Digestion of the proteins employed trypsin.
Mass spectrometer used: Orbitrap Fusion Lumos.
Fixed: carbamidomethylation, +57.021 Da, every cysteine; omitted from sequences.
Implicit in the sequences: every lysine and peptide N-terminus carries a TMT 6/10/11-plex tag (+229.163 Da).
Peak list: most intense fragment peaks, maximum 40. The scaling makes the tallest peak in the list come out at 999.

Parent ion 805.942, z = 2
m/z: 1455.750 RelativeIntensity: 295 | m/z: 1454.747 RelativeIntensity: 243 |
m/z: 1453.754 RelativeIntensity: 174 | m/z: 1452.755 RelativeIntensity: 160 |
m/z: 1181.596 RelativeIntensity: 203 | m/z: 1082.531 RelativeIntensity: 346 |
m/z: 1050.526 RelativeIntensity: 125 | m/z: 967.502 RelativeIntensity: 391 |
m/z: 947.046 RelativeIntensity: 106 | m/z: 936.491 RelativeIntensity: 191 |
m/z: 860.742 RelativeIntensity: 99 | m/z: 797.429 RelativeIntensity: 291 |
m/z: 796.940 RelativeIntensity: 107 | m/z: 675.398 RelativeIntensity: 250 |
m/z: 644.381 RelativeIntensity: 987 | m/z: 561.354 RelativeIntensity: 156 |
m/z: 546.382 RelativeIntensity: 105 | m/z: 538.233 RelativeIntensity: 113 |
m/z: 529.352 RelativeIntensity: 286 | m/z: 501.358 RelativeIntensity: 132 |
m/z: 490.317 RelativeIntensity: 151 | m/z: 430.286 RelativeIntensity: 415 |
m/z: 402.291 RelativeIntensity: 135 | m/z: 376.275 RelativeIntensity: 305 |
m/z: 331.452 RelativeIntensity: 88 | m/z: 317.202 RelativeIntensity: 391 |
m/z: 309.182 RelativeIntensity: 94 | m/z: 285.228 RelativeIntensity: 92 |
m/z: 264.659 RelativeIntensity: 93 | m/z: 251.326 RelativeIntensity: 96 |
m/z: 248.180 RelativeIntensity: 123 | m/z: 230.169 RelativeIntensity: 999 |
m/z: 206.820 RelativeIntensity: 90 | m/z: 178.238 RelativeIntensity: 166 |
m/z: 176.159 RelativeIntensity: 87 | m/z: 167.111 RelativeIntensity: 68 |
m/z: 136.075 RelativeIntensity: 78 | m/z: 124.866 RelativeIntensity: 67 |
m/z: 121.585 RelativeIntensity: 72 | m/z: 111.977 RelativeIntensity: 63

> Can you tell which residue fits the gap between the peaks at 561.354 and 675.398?
The spacing of 114.044 matches asparagine (N), whose residue mass is 114.043.

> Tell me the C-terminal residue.
Lysine, K.

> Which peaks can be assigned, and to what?
136.08 imm(Y); 230.17 tag ion; 317.20 b1; 376.28 y1; 402.29 a2; 430.29 b2; 490.32 y2; 501.36 a3; 529.35 b3; 561.35 y3; 644.38 b4; 675.40 y4; 796.94 precursor-H2O(2+); 797.43 precursor-NH3(2+); 936.49 b6; 967.50 y6; 1050.53 b7; 1082.53 y7; 1181.60 y8

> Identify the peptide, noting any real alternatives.
SLVDYENANK
P(correct): 0.99
Lower-ranked matches: none

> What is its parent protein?
PX domain-containing protein (SNX6, A0ABI7X929), residues 397 to 406.